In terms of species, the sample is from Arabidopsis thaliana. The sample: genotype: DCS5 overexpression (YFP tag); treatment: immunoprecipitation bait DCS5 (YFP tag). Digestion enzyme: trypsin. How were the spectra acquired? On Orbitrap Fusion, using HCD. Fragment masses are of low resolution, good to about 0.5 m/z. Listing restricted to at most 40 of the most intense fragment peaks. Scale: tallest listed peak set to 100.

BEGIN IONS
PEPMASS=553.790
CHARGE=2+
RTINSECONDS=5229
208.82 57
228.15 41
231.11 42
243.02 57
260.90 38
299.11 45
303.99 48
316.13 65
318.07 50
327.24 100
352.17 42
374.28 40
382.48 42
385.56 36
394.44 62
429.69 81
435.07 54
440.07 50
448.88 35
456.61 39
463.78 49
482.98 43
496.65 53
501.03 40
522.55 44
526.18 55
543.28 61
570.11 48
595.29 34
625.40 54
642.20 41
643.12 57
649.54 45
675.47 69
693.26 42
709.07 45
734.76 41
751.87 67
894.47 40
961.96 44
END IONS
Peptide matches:
1. NLADEVFSIV (99%)
Chemical formula: C50H79N11O17
Monoisotopic mass: 1105.5655 Da
Intensity explained: 16%
Bond coverage: 7 of 9
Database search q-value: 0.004
Peak labels: 231.11 = y2, 318.07 = y3, 693.26 = y6, 228.15 = b2, 299.11 = b3, 543.28 = b5, 642.20 = b6